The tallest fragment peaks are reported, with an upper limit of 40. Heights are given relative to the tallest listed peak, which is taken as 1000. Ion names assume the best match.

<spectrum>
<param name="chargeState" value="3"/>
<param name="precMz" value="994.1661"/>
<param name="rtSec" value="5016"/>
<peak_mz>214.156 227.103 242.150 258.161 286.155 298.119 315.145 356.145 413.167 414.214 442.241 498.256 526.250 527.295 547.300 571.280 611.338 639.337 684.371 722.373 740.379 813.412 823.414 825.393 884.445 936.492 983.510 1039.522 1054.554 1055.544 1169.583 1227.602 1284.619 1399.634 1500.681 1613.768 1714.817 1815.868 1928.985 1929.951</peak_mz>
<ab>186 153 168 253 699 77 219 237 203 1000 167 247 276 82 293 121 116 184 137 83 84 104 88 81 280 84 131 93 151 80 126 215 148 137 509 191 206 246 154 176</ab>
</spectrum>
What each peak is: y4 = 442.241, y5 = 571.280, y6 = 684.371, y7 = 813.412, y8 = 884.445, y9 = 983.510, y10 = 1054.554, y11 = 1169.583, y12 = 1284.619, y13 = 1399.634, y14 = 1500.681, y15 = 1613.768, y16 = 1714.817, y17 = 1815.868, y23++ = 1227.602, b2 = 286.155, b3 = 414.214, b4 = 527.295, a2 = 258.161, internal-QI-CO = 214.156, internal-PE = 227.103, internal-QI = 242.150, internal-WQ = 315.145, internal-PEE = 356.145, internal-PEEG = 413.167, internal-PEEGI = 526.250, internal-PEEGIL = 639.337
Peptide call: VWQIPEEGILTTITDDDAVAELEGHTK
Match probability: 0.99
Modified residues: none | Precursor error: +1.7 ppm | Backbone bonds with an ion: 17 of 26 | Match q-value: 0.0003 | Source protein: Coronin (DPMN_178952, A0A9D4EDQ1) | Location: 107-133 | Protein's organism: Dreissena polymorpha | Order taken from the database: V1-W2, P5-L10, G24-K27

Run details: Sample origin: Dreissena polymorpha. Cleaved with trypsin. Spectra from Q Exactive HF.